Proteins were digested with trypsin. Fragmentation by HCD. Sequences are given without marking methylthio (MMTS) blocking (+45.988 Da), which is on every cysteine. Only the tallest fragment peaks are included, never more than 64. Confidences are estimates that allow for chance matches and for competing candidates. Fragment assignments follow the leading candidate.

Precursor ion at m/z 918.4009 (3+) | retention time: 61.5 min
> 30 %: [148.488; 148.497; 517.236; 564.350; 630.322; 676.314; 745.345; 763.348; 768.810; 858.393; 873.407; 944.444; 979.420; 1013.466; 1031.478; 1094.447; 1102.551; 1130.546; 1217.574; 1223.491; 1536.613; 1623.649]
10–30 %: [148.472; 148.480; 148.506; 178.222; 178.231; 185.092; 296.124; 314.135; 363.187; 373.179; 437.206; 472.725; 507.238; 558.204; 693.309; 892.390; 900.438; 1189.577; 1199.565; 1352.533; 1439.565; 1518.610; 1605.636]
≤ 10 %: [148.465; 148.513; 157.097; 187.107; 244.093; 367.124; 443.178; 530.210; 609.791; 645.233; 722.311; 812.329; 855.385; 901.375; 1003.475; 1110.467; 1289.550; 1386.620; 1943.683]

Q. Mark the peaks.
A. 363.187 (y3) | 676.314 (y6) | 763.348 (y7) | 892.390 (y8) | 979.420 (y9) | 1094.447 (y10) | 1223.491 (y11) | 1352.533 (y12) | 1439.565 (y13) | 1536.613 (y14) | 768.810 (y14^2+) | 1623.649 (y15) | 812.329 (y15^2+) | 517.236 (b5) | 630.322 (b6) | 745.345 (b7) | 373.179 (b7^2+) | 873.407 (b8) | 437.206 (b8^2+) | 944.444 (b9) | 472.725 (b9^2+) | 1031.478 (b10) | 1130.546 (b11) | 1217.574 (b12) | 1518.610 (y14-H2O) | 1605.636 (y15-H2O) | 1110.467 (y21-NH3^2+) | 1013.466 (b10-H2O) | 507.238 (b10-H2O^2+) | 1199.565 (b12-H2O) | 1003.475 (a10) | 1102.551 (a11) | 1189.577 (a12) | 157.097 (internal SP-CO) | 185.092 (internal SP) | 187.107 (internal SV) | 244.093 (internal DQ) | 296.124 (internal PSE-H2O) | 314.135 (internal PSE) | 443.178 (internal PSEE) | 530.210 (internal PSESE) | 558.204 (internal PSEED) | 645.233 (internal PSEEDS)

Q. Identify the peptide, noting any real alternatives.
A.
#1 RASSDLDQASVSPSEEDSESPSESEK | 0.99

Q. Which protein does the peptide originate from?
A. Hepatoma-derived growth factor-related protein 2 (Hdgfl2, Q3UMU9), residues 172 to 197.